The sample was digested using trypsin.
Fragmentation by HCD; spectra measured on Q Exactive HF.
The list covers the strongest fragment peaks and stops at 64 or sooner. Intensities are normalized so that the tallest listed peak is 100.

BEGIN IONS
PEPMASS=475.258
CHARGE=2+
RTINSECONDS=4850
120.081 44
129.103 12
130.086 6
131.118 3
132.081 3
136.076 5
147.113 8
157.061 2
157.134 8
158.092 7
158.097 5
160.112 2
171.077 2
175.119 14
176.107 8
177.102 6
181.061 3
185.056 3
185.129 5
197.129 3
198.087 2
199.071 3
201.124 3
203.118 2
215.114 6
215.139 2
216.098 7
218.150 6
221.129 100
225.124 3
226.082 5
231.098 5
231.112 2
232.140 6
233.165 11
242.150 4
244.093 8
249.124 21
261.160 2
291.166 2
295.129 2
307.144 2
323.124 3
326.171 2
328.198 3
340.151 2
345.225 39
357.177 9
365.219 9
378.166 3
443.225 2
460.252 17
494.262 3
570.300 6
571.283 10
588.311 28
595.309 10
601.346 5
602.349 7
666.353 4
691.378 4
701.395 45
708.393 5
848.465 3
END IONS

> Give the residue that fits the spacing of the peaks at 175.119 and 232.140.
A difference of 57.021 is observed; it matches glycine (G), residue mass 57.021.

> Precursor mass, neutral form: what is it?
Using (m/z − 1.00728) × 2, the mass is 948.501 Da.

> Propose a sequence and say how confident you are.
1) TFLQDLGR [good]

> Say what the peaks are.
a2 (221.129), y6 (701.395), immonium F (120.081), y3 (345.225), y5 (588.311), b2 (249.124), y4 (460.252), y1 (175.119), int. FL-CO (233.165), y5-NH3 (571.283), int. LQD (357.177), int. QD (244.093), int. QD-CO (216.098), y1-NH3 (158.092), y5-H2O (570.300), y2 (232.140), y2-NH3 (215.114), int. LQ (242.150), y3-NH3 (328.198), y7 (848.465), int. FL (261.160), y4-NH3 (443.225), b2-H2O (231.112)

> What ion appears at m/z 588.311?
You are looking at y5 at m/z 588.311, which corresponds to the last 5 residues (QDLGR), charge 1+.

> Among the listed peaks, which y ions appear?
y1, y2, y3, y4, y5, y6 and y7.

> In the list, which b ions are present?
b2.